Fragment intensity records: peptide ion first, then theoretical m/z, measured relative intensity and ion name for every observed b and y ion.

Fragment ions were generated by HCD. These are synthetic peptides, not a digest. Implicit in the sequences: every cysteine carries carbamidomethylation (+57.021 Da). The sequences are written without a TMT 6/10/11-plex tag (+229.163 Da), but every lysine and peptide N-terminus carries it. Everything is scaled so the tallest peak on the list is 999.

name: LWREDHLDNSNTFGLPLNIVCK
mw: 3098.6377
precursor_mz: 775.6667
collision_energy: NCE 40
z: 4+
mz: [268.657,318.191,343.254,376.276,432.230,465.256,470.244,529.334,533.785,536.306,570.951,590.327,635.375,647.841,685.435,704.862,748.459,805.400,814.477,855.924,862.502,929.504,957.968,975.586,1014.510,1066.563,1072.639,1179.647,1294.674]
RelativeIntensity: [40,20,160,619,20,180,30,30,120,999,50,90,799,400,30,140,130,390,30,200,250,370,579,60,130,60,140,30,80]
annotation: ["y2++","y3++","b1","y1","b8+++","b5++","b9+++","b2","b6++","y2","b12+++","b7++","y3","b8++","b3","b9++","y4","b11++","b4","b12++","y5","b5","b14++","y6","b15++","b6","y7","b7","b8"]

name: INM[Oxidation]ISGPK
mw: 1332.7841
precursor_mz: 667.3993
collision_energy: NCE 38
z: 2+
mz: [343.254,376.276,457.297,473.328,530.350,604.333,617.382,717.417,730.466,804.449,861.470,991.544]
RelativeIntensity: [837,186,534,511,697,163,999,93,279,46,46,70]
annotation: ["b1","y1","b2","y2","y3","b3","y4","b4","y5","b5","b6","y7"]

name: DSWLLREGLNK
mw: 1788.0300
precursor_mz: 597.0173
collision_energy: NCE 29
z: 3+
mz: [345.197,376.276,432.229,473.288,490.319,500.793,565.314,586.372,603.403,618.308,650.367,660.424,679.411,707.388,722.927,731.393,789.467,844.477]
RelativeIntensity: [460,270,110,120,490,659,310,210,160,350,140,509,300,160,999,450,430,180]
annotation: ["b1","y1","b2","y6++","y2","b6++","b7++","y8++","y3","b3","b9++","y4","y9++","b10++","y10++","b4","y5","b5"]

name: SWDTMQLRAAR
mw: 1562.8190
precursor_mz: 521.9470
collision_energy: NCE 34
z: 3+
mz: [175.119,317.202,473.766,618.308,624.319,695.361,719.356]
RelativeIntensity: [176,118,999,470,118,118,176]
annotation: ["y1","b1","y8++","b3","y10++","b10++","b4"]

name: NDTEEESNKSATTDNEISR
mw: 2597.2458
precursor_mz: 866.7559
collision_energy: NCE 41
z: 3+
mz: [175.119,262.151,344.213,375.235,459.240,504.278,560.288,618.321,689.330,725.889,733.348,753.378,782.910,796.894,818.373,826.426,832.412,834.395,882.936,890.947,935.443,947.416,955.469,990.974,1006.480,1034.448,1070.514,1093.512,1212.574]
RelativeIntensity: [340,120,220,230,599,50,140,999,240,50,80,150,90,110,250,90,140,80,50,50,110,140,50,160,110,50,70,140,60]
annotation: ["y1","y2","b1","y3","b2","y4","b3","y5","b4","y11++","y6","b9++","y12++","b10++","b5","y13++","b11++","y7","b12++","y14++","y8","b6","y15++","b14++","y9","b7","y17++","y10","b18++"]